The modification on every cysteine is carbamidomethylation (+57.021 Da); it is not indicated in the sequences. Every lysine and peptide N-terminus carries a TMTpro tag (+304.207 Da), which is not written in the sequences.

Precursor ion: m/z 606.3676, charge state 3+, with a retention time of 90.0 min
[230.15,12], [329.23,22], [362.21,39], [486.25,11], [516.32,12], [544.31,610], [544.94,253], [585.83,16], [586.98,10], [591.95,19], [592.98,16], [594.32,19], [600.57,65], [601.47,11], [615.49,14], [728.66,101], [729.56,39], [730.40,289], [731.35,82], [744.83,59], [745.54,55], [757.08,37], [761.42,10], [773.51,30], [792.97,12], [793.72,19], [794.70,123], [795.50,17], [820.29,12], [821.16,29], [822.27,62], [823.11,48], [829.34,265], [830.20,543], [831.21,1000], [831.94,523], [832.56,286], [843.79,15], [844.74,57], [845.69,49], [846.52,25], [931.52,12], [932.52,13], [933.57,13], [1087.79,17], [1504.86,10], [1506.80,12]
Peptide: GPGVDVNLKGPR - 99%
Formula: C68[13C]14H139N19[15N]4O22 | Bonds covered: 6 of 11 | Protein: Neuroblast differentiation-associated protein AHNAK (AHNAK, Q09666) | Protein positions: 5435-5446 | Species: Homo sapiens | Order taken from the database: P2-D5, N7-K9
Annotated peaks:
[230.15,12] (none), [329.23,22] (y3), [362.21,39] (b1), [486.25,11] (none), [516.32,12] (none), [544.31,610] (y7^2), [544.94,253] (none), [585.83,16] (none), [586.98,10] (none), [591.95,19] (none), [592.98,16] (none), [594.32,19] (none), [600.57,65] (precursor-H2O^3), [601.47,11] (none), [615.49,14] (none), [728.66,101] (y11^2), [729.56,39] (none), [730.40,289] (b5), [731.35,82] (b5+i), [744.83,59] (b9^2), [745.54,55] (none), [757.08,37] (none), [761.42,10] (none), [773.51,30] (b10^2), [792.97,12] (none), [793.72,19] (none), [794.70,123] (none), [795.50,17] (none), [820.29,12] (none), [821.16,29] (none), [822.27,62] (b11^2), [823.11,48] (none), [829.34,265] (b6), [830.20,543] (none), [831.21,1000] (none), [831.94,523] (none), [832.56,286] (none), [843.79,15] (none), [844.74,57] (none), [845.69,49] (none), [846.52,25] (none), [931.52,12] (none), [932.52,13] (none), [933.57,13] (none), [1087.79,17] (none), [1504.86,10] (none), [1506.80,12] (none)

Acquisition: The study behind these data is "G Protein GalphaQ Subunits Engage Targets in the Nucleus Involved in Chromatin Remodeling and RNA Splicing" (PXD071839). Sample species: Homo sapiens. Sample details: strain: HEK293A; material: cells; extract: streptavidin pulldown of biotinylated proteins; multiplexed conditions: Galphaq(Q209L)-TurboID, Galphaq(wild type)-TurboID, TurboID-CaaX control. Protease for the digest: trypsin. Spectra from Orbitrap Fusion, fragmentation method CID. Fragment masses are of low resolution, good to about 0.5 m/z.